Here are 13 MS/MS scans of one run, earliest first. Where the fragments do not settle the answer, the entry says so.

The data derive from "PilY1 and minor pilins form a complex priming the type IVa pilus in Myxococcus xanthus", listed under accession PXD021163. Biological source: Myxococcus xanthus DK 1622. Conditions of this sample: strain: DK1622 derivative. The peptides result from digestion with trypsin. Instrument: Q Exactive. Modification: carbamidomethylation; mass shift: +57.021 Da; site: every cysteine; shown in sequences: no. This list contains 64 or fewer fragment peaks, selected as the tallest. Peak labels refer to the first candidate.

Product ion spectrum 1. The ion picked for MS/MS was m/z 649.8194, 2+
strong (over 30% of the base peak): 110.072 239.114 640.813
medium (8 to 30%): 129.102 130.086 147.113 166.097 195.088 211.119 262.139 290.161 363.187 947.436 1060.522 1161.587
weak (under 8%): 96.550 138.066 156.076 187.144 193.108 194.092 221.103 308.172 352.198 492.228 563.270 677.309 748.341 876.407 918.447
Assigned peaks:
ion	m/z
y1 +K	147.113
y2 +D	262.139
y3 +T	363.187
y4 +E	492.228
y5 +A	563.270
y6 +N	677.309
y7 +A	748.341
y8 +Q	876.407
y9 +A	947.436
y10 +I	1060.522
y11 +T	1161.587
b2 +HT	239.114
b3 +I	352.198
y1-H2O	129.102
y1-NH3	130.086
b2-H2O	221.103
b9-H2O	918.447
a2	211.119
p-H2O²⁺	640.813
immonium H	110.072
Proposed sequence: HTIAQANAETDK (99%)
Modified residues: none
Calculated mass: 1297.6262 Da
Share of listed intensity explained: 87%
Taxon: Myxococcus xanthus

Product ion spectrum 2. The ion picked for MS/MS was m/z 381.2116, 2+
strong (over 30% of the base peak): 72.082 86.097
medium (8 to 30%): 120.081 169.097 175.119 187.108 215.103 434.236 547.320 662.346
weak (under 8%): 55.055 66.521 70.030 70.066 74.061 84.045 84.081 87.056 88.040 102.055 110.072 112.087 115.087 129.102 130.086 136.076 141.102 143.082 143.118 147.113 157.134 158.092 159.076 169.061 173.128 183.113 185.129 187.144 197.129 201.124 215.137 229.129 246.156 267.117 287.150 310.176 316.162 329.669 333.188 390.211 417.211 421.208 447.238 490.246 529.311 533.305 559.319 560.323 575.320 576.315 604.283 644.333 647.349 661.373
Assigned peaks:
ion	m/z
y1 +R	175.119
y2 +A	246.156
y3 +S	333.188
y4 +T	434.236
y5 +L	547.320
y6 +D	662.346
b2 +VD	215.103
y1-NH3	158.092
y2-NH3	229.129
y3-NH3	316.162
y4-NH3	417.211
y5-H2O	529.311
y6-H2O	644.333
b3-H2O	310.176
a2	187.108
internal SA	159.076
immonium V	72.082
immonium T	74.061
immonium L/I	86.097
immonium D	88.040
immonium R-NH3	112.087
Proposed sequence: VDLTSAR (99%)
Modified residues: none
Calculated mass: 760.4079 Da
Share of listed intensity explained: 67%
Taxon: Myxococcus xanthus

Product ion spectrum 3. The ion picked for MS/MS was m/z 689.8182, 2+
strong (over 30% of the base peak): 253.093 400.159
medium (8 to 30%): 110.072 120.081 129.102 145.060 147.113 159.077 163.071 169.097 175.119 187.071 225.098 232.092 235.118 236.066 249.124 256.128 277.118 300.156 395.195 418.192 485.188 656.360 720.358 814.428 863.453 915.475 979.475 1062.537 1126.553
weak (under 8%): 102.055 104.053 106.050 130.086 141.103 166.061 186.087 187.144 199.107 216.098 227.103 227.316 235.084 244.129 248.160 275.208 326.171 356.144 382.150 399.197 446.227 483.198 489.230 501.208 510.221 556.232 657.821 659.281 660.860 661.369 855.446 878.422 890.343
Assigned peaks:
ion	m/z
y1 +K	147.113
y2 +T	248.160
y3 +M[+15.9949]	395.195
y4 +D	510.221
y6 +PL	720.358
y8 +GT	878.422
y9 +T	979.475
y10 +F	1126.553
b2 +DH	253.093
b3 +F	400.159
b4 +T	501.208
b6 +GT	659.281
y1-H2O	129.102
y1-NH3	130.086
y4-CH4SO	446.227
y6-CH4SO	656.360
y8-CH4SO	814.428
y9-CH4SO	915.475
b2-H2O	235.084
b3-H2O	382.150
b4-H2O	483.198
a2	225.098
p-CH4SO²⁺	657.821
internal TG	159.077
internal TP	199.107
internal FT	249.124
internal GTP	256.128
internal PLD	326.171
immonium M	104.053
immonium H	110.072
immonium F	120.081
Proposed sequence: DHFTGTPLDM[+15.9949]TK (99%)
Modified residues: oxidation on M10
Calculated mass: 1377.6235 Da
Share of listed intensity explained: 61%
Taxon: Myxococcus xanthus

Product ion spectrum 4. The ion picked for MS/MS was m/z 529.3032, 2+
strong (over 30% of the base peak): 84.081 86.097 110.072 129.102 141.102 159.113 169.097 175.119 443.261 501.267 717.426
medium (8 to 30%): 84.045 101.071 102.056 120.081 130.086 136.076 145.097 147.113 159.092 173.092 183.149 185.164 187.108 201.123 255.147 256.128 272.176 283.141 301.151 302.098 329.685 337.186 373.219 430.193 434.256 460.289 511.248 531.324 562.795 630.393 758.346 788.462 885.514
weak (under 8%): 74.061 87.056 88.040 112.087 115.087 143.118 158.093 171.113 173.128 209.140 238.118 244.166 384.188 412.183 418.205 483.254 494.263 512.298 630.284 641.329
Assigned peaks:
ion	m/z
y1 +R	175.119
y4 +ATL	460.289
y5 +A	531.324
y6 +V	630.393
y7 +S	717.426
y8 +A	788.462
y9 +P	885.514
y9²⁺	443.261
b2 +TA	173.092
y1-NH3	158.093
y9-H2O²⁺	434.256
a1	74.061
a2	145.097
internal PAS-H2O	238.118
internal PAS	256.128
immonium L/I	86.097
immonium R-NH3	112.087
Proposed sequence: TAPASVAATLR (99%)
Modified residues: none
Calculated mass: 1056.5928 Da
Share of listed intensity explained: 37%
Taxon: Myxococcus xanthus

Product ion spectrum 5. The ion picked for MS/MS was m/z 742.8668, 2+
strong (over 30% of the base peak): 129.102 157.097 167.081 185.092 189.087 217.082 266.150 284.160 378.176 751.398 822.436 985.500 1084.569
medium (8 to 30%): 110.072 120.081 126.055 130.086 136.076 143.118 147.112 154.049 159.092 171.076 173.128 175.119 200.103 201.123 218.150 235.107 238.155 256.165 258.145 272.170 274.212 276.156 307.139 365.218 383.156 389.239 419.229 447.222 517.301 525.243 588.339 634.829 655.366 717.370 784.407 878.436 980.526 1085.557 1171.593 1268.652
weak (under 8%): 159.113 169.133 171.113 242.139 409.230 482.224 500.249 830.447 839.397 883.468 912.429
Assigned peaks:
ion	m/z
y1 +K	147.112
y2 +E	276.156
y3 +L	389.239
y4 +Q	517.301
y5 +A	588.339
y6 +Y	751.398
y7 +A	822.436
y8 +Y	985.500
y9 +V	1084.569
y10 +S	1171.593
y11 +P	1268.652
y11²⁺	634.829
b2 +SE	217.082
y1-H2O	129.102
y1-NH3	130.086
y2-H2O	258.145
b4-H2O	383.156
b5-H2O	482.224
a2	189.087
internal PS-CO	157.097
internal PS-H2O	167.081
internal PS	185.092
internal AQ	200.103
internal YA	235.107
internal PSV-H2O	266.150
internal PSV	284.160
internal PSVY	447.222
immonium Y	136.076
Proposed sequence: SEPSVYAYAQLEK (99%)
Modified residues: none
Calculated mass: 1483.7195 Da
Share of listed intensity explained: 67%
Taxon: Myxococcus xanthus

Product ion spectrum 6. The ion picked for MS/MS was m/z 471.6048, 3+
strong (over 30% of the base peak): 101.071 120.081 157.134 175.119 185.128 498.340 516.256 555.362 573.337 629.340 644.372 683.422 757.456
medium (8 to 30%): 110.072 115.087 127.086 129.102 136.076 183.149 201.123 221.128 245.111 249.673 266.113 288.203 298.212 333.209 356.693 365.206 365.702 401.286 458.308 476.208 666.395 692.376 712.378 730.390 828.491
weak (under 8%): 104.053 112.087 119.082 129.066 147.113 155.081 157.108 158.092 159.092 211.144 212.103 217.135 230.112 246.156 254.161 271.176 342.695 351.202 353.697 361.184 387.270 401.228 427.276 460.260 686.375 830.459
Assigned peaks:
ion	m/z
y1 +R	175.119
y2 +L	288.203
y3 +L	401.286
y4 +P	498.340
y4²⁺	249.673
y5 +G	555.362
y6 +Q	683.422
b2 +RP	254.161
b3 +F	401.228
b4 +D	516.256
b5 +L	629.340
b6 +T	730.390
b6²⁺	365.702
y1-H2O	157.108
y1-NH3	158.092
y2-NH3	271.176
y6-NH3	666.395
b6-H2O	712.378
b6-H2O²⁺	356.693
internal GP-CO	127.086
internal GP	155.081
internal PL-CO	183.149
internal PL	211.144
internal TQ-H2O	212.103
internal TQ	230.112
immonium Q	101.071
immonium R-NH3	112.087
immonium F	120.081
Proposed sequence: RPFDLTQGPLLR (99%)
Modified residues: none
Calculated mass: 1411.7936 Da
Share of listed intensity explained: 54%
Taxon: Myxococcus xanthus
Probable co-eluting peptide: LALADALVR/2 at m/z 471.29, with b2 185.128, b3 298.212, y3 387.270, y4 458.308, y5 573.337, y6 644.372, y7 757.456, y8 828.491

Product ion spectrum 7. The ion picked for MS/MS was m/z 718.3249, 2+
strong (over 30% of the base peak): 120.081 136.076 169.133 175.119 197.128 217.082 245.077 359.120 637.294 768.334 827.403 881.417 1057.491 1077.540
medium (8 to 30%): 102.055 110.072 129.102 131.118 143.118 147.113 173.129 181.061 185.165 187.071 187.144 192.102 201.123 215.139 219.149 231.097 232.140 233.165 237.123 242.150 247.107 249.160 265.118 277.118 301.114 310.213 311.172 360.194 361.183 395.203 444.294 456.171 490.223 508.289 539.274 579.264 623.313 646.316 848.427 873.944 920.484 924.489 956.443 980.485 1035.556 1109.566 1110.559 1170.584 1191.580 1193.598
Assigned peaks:
ion	m/z
y1 +R	175.119
y3 +GE	361.183
y4 +E	490.223
y5 +F	637.294
y6 +M	768.334
y7 +L	881.417
y8 +V	980.485
y9 +P	1077.540
y9²⁺	539.274
y10 +N	1191.580
b2 +DE	245.077
b3 +N	359.120
b4 +P	456.171
a2	217.082
internal PV-CO	169.133
internal EG	187.071
internal PV	197.128
internal FE	277.118
internal PVL	310.213
internal NPV	311.172
immonium E	102.055
immonium F	120.081
Proposed sequence: DENPVLMFEGER (45%); DENPVIMFEGER (45%)
I/L variants: identical fragment masses.
Probable co-eluting peptide: YTITEGFDIYGR/2 at m/z 717.85, with y2 232.140, b2 265.118, y3 395.203, y4 508.289, y5 623.313, y7 827.403, y8 956.443, y9 1057.491, y10 1170.584

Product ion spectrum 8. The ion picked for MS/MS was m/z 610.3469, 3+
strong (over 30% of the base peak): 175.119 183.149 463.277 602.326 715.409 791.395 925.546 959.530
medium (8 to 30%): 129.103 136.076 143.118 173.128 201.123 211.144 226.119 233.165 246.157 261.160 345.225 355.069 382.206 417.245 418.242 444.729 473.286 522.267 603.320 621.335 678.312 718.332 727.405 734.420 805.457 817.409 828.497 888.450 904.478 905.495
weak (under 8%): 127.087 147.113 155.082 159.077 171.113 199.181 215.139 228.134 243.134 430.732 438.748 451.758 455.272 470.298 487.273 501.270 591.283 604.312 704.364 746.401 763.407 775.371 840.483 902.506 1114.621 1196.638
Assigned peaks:
ion	m/z
y1 +R	175.119
y2 +A	246.157
y3 +V	345.225
y4 +Q	473.286
y5 +E	602.326
y6 +L	715.409
y7 +I	828.497
y8 +P	925.546
y8²⁺	463.277
b2 +IS	201.123
b6	678.312
b7 +L	791.395
b8 +L	904.478
b9²⁺ +P	501.270
b10 +I	1114.621
y4-H2O	455.272
b8-CH4SO	840.483
a2	173.128
a7	763.407
internal VA-CO	143.118
internal VA	171.113
internal LP-CO	183.149
internal LP	211.144
internal LE-CO	215.139
internal QV	228.134
internal LE	243.134
internal KDLL	470.298
Proposed sequence: ISSM[+15.9949]KDLLPILEQVAR (99%)
Modified residues: oxidation on M4
Calculated mass: 1828.0128 Da
Share of listed intensity explained: 63%
Taxon: Myxococcus xanthus

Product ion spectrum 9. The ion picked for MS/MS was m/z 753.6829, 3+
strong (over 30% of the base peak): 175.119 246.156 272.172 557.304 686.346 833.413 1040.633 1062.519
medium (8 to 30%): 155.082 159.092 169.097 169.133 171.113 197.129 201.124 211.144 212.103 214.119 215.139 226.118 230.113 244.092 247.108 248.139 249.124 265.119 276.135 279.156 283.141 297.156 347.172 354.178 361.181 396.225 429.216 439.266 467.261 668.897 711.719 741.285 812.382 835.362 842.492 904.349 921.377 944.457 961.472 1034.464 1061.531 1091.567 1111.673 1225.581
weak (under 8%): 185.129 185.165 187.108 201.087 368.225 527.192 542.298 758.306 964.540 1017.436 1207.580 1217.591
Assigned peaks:
ion	m/z
y1 +R	175.119
y2 +A	246.156
y3 +D	361.181
y5 +PV	557.304
y5²⁺	279.156
y6 +E	686.346
y7 +F	833.413
y8 +Q	961.472
y9 +T	1062.519
y10 +Y	1225.581
b2 +VN	214.119
b7	758.306
b8 +Y	921.377
b9 +I	1034.464
y10-H2O	1207.580
b7-NH3	741.285
b8-NH3	904.349
b9-NH3	1017.436
internal PV-CO	169.133
internal PV	197.129
internal TQ-H2O	212.103
internal TQ	230.113
internal NE	244.092
internal YT-H2O	247.108
internal QF-CO	248.139
internal YT	265.119
internal QF	276.135
immonium W	159.092
Proposed sequence: VNEGGDWYIYTQFEPVDAR (99%)
Modified residues: none
Calculated mass: 2258.0280 Da
Share of listed intensity explained: 56%
Taxon: Myxococcus xanthus

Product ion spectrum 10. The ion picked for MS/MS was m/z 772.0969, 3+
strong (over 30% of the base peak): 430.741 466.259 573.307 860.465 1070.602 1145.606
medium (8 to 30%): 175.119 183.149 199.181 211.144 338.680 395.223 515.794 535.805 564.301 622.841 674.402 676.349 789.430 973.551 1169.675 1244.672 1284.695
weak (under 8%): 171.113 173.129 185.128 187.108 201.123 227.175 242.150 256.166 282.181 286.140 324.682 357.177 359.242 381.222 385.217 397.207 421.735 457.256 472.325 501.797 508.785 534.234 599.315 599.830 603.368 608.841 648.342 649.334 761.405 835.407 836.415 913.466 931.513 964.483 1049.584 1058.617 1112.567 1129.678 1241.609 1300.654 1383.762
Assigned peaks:
ion	m/z
y1 +R	175.119
y3 +AL	359.242
y4 +I	472.325
y5 +M	603.368
y6 +A	674.402
y9 +LAD	973.551
y10 +P	1070.602
y10²⁺	535.805
y11 +V	1169.675
y12 +D	1284.695
y13 +V	1383.762
b3 +EVR	385.217
b6 +PGH	676.349
b6²⁺	338.680
b7 +L	789.430
b7²⁺	395.223
b8²⁺ +A	430.741
b9 +A	931.513
b9²⁺	466.259
b10²⁺ +V	515.794
b11 +D	1145.606
b11²⁺	573.307
b12 +V	1244.672
b12²⁺	622.841
b8-H2O²⁺	421.735
b9-H2O²⁺	457.256
b11-H2O²⁺	564.301
b18-NH3²⁺	913.466
a2	201.123
internal AV	171.113
internal PL-CO	183.149
internal LA	185.128
internal PL	211.144
internal AAV	242.150
internal LAA	256.166
internal PLA	282.181
internal AVD	286.140
internal AAVD	357.177
internal PLAD	397.207
Proposed sequence: EVRPGHLAAVDVPLADAMIALR (98%)
Modified residues: none
Calculated mass: 2313.2627 Da
Share of listed intensity explained: 82%

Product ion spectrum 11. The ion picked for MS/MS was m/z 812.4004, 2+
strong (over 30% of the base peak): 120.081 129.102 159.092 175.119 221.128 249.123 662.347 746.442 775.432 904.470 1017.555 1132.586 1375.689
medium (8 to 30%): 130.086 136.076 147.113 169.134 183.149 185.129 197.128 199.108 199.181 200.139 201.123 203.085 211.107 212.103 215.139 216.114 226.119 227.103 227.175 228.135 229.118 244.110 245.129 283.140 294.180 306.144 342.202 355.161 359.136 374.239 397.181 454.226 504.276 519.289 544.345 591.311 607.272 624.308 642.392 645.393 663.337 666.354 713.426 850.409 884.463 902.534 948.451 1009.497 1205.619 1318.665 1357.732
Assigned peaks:
ion	m/z
y1 +R	175.119
y4 +SLE	504.276
y5 +S	591.311
y6 +A	662.347
y7 +L	775.432
y8 +E	904.470
y9 +L	1017.555
y10 +D	1132.586
y11 +W	1318.665
y12 +G	1375.689
b2 +TF	249.123
b3 +G	306.144
a2	221.128
internal LA	185.129
internal SL	201.123
internal GW-CO	216.114
internal DL	229.118
internal GW	244.110
internal GWD	359.136
immonium F	120.081
immonium W	159.092
Proposed sequence: TFGWDLELASSLER (90%)
Modified residues: none
Calculated mass: 1622.7940 Da
Share of listed intensity explained: 54%
Taxon: Myxococcus xanthus

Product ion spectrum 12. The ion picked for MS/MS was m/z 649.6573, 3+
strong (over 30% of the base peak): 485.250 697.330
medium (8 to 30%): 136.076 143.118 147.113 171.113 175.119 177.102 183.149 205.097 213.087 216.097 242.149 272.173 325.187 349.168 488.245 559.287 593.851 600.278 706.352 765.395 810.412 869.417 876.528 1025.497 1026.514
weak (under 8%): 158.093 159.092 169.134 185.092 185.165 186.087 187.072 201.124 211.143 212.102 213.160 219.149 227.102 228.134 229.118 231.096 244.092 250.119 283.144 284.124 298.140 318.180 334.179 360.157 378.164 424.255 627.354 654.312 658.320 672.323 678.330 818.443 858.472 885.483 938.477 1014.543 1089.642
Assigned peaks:
ion	m/z
y1 +R	175.119
y3 +FY	485.250
y4 +D	600.278
y5 +P	697.330
y5²⁺	349.168
y6 +L	810.412
y7 +Q	938.477
y8 +S	1025.497
b2 +GF	205.097
b3 +I	318.180
y1-NH3	158.093
b6-H2O	658.320
a2	177.102
internal LP-CO	183.149
internal PD-CO	185.092
internal LP	211.143
internal PD	213.087
internal SQ	216.097
internal TE	231.096
internal IQ	242.149
internal FVS	334.179
internal PDF	360.157
internal TEF	378.164
immonium Y	136.076
Proposed sequence: GFIQTEFVSQLPDFYR (99%)
Modified residues: none
Calculated mass: 1945.9574 Da
Share of listed intensity explained: 56%
Taxon: Myxococcus xanthus

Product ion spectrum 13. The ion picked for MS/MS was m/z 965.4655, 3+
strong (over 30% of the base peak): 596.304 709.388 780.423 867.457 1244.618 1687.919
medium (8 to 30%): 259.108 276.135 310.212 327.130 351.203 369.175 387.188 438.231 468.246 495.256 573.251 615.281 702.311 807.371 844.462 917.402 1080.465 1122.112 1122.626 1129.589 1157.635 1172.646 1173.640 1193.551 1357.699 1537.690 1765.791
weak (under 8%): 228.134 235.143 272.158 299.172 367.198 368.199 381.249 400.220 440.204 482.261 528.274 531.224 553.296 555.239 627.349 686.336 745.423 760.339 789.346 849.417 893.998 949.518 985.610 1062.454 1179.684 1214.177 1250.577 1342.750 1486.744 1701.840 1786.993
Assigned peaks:
ion	m/z
y3 +GFK	351.203
y4 +S	438.231
y5 +G	495.256
y6 +T	596.304
y7 +I	709.388
y8 +A	780.423
y9 +S	867.457
y11 +YV	1129.589
y12 +D	1244.618
y13 +I	1357.699
y14 +E	1486.744
y17 +GGT	1701.840
b3 +IAS	272.158
b4 +D	387.188
b6 +PM	615.281
b7 +S	702.311
b8 +S	789.346
b9 +Q	917.402
b10 +Y	1080.465
b11 +L	1193.551
b12 +G	1250.577
b15 +GTE	1537.690
b17 +ID	1765.791
b4-H2O	369.175
b10-H2O	1062.454
internal LGG	228.134
internal PMSSQ	531.224
Proposed sequence: IASDPMSSQYLGGTEIDYVSAITGSGFK (99%)
Modified residues: none
Calculated mass: 2893.3692 Da
Share of listed intensity explained: 60%
Taxon: Myxococcus xanthus
Probable co-eluting peptide: GDVPVIAGTAVQVPTFYGHGLTLNVQLK/3 at m/z 965.53, with b5 468.246, y9 985.610, y11 1179.684, y12 1342.750, y15 1687.919, y16 1786.993